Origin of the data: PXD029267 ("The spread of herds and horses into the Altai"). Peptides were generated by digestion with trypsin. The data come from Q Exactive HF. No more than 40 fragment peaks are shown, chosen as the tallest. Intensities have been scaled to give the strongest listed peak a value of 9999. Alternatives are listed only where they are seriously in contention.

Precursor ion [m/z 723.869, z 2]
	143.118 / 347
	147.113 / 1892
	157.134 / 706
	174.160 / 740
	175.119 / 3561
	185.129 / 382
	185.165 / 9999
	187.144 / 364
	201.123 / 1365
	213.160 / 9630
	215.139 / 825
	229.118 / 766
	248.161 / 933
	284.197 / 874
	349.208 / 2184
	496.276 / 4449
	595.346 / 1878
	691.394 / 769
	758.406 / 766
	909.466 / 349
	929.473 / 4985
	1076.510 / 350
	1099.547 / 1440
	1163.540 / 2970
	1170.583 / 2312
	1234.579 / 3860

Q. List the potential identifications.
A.
- VLASM[Oxidation]GNYVFTTK (99%)

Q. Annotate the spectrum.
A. 147.11 y(1), 248.16 y(2), 349.21 y(3), 496.28 y(4), 595.35 y(5), 758.41 y(6), 929.47 y(8), 1076.51 y(9), 1163.54 y(10), 1234.58 y(11), 213.16 b(2), 284.20 b(3), 1099.55 y(10)-CH4SO, 1170.58 y(11)-CH4SO, 185.17 a(2), 157.13 int(LA-CO), 185.13 int(LA)

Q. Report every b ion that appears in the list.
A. b2 and b3.

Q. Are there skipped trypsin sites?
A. No, none.